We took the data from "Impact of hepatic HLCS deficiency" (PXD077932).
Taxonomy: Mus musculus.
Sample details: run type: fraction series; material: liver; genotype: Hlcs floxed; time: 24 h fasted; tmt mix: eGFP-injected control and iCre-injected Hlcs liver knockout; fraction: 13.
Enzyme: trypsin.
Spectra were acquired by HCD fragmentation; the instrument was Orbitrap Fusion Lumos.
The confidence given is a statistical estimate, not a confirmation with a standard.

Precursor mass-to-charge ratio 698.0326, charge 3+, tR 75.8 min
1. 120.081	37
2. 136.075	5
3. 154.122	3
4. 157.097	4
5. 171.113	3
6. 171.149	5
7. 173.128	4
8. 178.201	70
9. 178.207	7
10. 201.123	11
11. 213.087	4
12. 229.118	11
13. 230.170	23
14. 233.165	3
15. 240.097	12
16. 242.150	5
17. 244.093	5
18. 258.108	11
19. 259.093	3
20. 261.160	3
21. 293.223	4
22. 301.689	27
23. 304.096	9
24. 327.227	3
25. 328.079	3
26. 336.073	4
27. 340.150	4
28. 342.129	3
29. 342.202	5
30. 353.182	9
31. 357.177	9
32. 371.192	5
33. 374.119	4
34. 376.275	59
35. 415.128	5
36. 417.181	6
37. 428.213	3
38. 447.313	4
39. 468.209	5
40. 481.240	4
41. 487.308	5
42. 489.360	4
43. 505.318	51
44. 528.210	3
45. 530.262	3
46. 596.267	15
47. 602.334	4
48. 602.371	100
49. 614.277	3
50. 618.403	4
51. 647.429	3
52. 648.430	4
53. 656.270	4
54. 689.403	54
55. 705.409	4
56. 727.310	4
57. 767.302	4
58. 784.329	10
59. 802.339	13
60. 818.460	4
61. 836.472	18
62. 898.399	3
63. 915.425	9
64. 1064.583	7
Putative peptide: EQLQDMGLIDLFSPEK[+229.1629] - 99%
Calculated monoisotopic mass: 2091.0761 Da
Precursor mass error: -0.1 ppm
Cleavages seen: 11 of 15
Source protein: Antithrombin-III (Serpinc1, P32261)
Protein's organism: Mus musculus
Measured neutral mass: 2091.076 Da
Order not fixed by the main ion series: E1-Q2, Q4-D5, M6-G7, D10-L11
Peak assignments:
120.081 → imm F
171.113 → internal-GL
201.123 → internal-ID-CO
229.118 → internal-ID
230.170 → intact tag
233.165 → internal-LF-CO
240.097 → b2-H2O
242.150 → internal-QL
244.093 → internal-QD
258.108 → b2
261.160 → internal-LF
301.689 → y3(2+)
304.096 → internal-DMG
342.202 → internal-LID
353.182 → b3-H2O
357.177 → internal-LQD
371.192 → b3
376.275 → y1
417.181 → internal-DMGL
481.240 → b4-H2O
487.308 → y2-H2O
505.318 → y2
596.267 → b5-H2O
602.371 → y3
614.277 → b5
689.403 → y4
727.310 → b6-H2O
784.329 → b7-H2O
802.339 → b7
818.460 → y5-H2O
836.472 → y5
898.399 → b8-NH3
915.425 → b8
1064.583 → y7